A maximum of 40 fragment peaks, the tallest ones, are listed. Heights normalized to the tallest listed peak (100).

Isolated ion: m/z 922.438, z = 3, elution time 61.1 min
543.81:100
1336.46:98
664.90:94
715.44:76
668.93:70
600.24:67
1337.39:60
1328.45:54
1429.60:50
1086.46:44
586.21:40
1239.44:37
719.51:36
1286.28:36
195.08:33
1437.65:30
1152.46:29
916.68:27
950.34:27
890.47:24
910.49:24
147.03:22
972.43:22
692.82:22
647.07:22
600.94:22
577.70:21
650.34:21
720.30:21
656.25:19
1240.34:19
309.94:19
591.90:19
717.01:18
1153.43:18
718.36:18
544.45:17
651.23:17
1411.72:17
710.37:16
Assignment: GHDTIRYENIETPSSDTETMEIVK - 0.99
Formula: C116H185N31O45S
Theoretical neutral mass: 2764.2862 Da
Share of listed intensity explained: 77%
Cleavages seen: 11 of 23
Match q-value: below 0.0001
Species: Filifactor alocis
Measured neutral mass: 2764.292 Da
Residues whose order the peaks leave open: G1-H2, T4-E8, S15-D16, T17-V23
Peak identities: b9²⁺ = 543.81, y12 = 1336.46, b11²⁺ = 664.90, b12²⁺ = 715.44, y12²⁺ = 668.93, b10²⁺ = 600.24, y12 isotope = 1337.39, b11 = 1328.45, b12 = 1429.60, b9 = 1086.46, y11 = 1239.44, y13²⁺ = 719.51, y22²⁺ = 1286.28, b2 = 195.08, y13 = 1437.65, y10 = 1152.46, p-H2O³⁺ = 916.68, y8 = 950.34, y1 = 147.03, b8 = 972.43, y11 isotope = 1240.34, b3 = 309.94, y10 isotope = 1153.43, b12-H2O = 1411.72, y13-H2O²⁺ or b19-H2O³⁺ = 710.37

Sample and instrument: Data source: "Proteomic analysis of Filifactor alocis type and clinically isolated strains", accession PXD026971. The origin of the sample is Filifactor alocis. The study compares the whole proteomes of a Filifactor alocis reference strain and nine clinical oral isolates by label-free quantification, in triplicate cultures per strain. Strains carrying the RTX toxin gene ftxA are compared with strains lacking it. Experimental condition: material: cells; medium: fastidious anaerobe agar; time: 3 days; extract: tryptic digest (PreOmics iST). The proteins underwent trypsin digestion. The instrument was Orbitrap Fusion, and the fragmentation method was HCD. Low-resolution MS/MS; allow 0.5 m/z on fragment masses.